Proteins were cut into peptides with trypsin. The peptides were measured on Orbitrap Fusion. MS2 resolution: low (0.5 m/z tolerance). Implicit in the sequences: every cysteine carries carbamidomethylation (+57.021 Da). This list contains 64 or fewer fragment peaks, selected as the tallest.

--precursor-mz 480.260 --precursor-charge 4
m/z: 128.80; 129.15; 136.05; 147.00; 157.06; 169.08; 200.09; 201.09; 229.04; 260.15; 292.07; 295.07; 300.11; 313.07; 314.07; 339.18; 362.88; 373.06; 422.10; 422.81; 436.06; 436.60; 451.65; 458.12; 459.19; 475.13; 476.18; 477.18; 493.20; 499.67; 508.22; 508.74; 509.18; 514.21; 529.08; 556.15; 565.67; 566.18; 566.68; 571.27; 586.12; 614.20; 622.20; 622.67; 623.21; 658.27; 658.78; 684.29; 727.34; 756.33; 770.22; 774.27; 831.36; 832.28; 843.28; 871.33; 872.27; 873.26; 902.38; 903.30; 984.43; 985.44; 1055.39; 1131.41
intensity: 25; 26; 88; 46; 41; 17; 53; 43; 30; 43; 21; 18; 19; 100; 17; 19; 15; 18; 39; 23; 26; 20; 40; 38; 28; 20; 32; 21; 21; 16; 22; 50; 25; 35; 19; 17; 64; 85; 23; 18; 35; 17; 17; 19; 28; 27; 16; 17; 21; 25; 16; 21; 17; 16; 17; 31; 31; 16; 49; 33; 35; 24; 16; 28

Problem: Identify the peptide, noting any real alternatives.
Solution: QAIYQALDLADRYHLK (99%)

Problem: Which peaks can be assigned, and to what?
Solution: 313.07 b3+ | 136.05 imm(Y) | 566.18 y9++ | 200.09 b2+ | 902.38 y7+ | 147.00 y1+ | 260.15 y2+ | 458.12 b4-H2O+ | 903.30 y7+ isotope | 476.18 b4+ | 658.27 b6-NH3+ or y11++ | 509.18 b9++ | 508.22 y8++ | 622.67 y10++ | 339.18 y8+++ | 295.07 b3-H2O+ | 831.36 y6+

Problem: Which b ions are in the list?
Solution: b2, b3, b4 and b9.

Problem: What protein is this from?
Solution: PfkB (Tery_2734, Q111A6), residues 151 to 166.